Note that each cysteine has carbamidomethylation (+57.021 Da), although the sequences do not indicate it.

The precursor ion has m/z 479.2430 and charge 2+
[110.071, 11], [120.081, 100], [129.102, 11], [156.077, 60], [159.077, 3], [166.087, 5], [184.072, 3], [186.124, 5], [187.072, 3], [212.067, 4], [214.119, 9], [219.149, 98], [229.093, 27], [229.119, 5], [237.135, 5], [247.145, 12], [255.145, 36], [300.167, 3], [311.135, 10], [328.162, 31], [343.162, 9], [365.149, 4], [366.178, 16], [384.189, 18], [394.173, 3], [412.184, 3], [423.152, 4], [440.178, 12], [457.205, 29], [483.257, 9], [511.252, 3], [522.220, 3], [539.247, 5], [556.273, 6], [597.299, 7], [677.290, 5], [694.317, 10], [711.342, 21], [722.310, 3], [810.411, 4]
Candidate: FVNNVEVH
Match confidence: secure
Modified residues: none
Monoisotopic mass: 956.4716 Da
Backbone bonds with an ion: 7 of 7
Observed mass: 956.471 Da
Specificity: one end was not made by the enzyme
Residues whose order the peaks leave open: none
Explained peaks:
imm. H	110.071
imm. F	120.081
y1	156.077
internal VN-CO	186.124
internal VN	214.119
a2	219.149
internal NN	229.093
internal VE	229.119
y2-H2O	237.135
b2	247.145
y2	255.145
internal VNN	328.162
internal NVE	343.162
y3-H2O	366.178
y3	384.189
internal NNVE	457.205
y4	483.257
y5	597.299
y6-NH3	694.317
y6	711.342
y7	810.411

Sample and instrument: The sample material stems from Caenorhabditis elegans. Sample conditions: strain: syp-4::ha(ie29); gfp::cosa-1(meIs8); genotype: HA-tagged SYP-4, GFP-tagged COSA-1; material: meiotic nuclei from germline; time: young adult (48 hours after L1); medium: peptone-enriched nematode growth medium with E. coli OP50; treatment: bait: anti-HA antibody (SYP-4::HA); extract: anti-HA immunoprecipitation, in-gel digestion. Enzyme used for proteolysis: chymotrypsin.